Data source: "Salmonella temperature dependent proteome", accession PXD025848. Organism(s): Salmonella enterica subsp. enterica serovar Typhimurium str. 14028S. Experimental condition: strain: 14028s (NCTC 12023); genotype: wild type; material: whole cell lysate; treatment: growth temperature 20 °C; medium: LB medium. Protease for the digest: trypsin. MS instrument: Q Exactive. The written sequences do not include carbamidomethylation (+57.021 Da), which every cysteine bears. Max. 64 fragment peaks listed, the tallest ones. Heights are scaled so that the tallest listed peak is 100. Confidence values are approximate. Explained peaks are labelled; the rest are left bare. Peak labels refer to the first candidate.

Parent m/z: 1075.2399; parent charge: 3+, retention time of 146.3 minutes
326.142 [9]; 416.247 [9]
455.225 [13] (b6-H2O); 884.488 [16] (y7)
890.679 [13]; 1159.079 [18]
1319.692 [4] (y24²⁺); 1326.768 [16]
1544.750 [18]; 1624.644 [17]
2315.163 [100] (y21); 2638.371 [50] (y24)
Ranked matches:
* AATAGTIPLIPGISTVSELMLGMDYGLKEFK - 60%
Precursor neutral mass: 3222.698 Da